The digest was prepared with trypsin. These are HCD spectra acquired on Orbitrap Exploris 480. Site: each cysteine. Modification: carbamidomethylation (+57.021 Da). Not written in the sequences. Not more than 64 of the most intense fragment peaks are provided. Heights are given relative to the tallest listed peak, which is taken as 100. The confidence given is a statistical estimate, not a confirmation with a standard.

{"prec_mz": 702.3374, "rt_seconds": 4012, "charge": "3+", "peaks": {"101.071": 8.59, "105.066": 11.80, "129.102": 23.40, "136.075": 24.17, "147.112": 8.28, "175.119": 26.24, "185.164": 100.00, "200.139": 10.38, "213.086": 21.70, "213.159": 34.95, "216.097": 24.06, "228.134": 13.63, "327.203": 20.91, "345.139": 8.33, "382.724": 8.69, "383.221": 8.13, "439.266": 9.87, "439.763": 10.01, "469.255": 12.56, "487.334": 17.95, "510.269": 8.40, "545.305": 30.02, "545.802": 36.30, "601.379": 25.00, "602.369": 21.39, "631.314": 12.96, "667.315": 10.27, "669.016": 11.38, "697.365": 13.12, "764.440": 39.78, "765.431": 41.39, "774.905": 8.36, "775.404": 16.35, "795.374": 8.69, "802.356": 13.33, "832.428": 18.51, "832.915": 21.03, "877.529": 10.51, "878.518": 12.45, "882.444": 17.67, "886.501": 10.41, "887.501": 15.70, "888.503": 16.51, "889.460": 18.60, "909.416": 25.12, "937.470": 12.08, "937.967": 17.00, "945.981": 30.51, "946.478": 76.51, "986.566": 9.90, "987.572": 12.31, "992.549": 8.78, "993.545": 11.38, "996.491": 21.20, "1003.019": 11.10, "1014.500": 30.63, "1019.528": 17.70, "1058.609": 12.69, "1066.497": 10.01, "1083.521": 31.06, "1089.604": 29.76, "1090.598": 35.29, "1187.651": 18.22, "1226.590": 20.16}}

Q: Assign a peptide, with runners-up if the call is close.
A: TNHSGGIQGGISNGQDIFFR
Confidence: 90%
Competing matches: none

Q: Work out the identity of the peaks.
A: imm(Q) (101.071), y(1)+ (175.119), b(2)+ (216.097), y(3)+ (469.255), b(7)+ (667.315), y(5)+ (697.365), b(8)+ (795.374), y(7)+ (882.444), b(10)+ (909.416), y(8)+ (996.491), y(9)-NH3+ (1066.497), y(9)+ (1083.521)
Probably co-isolated: VINLDKDSEPDIYNAIKR [z=3] - b(2)+ (213.159), b(3)+ (327.203), y(4)+ (487.334), y(5)+ (601.379), y(6)+ (764.440), y(7)+ (877.529), y(8)+ (992.549), y(9)+ (1089.604), b(11)+ (1226.590)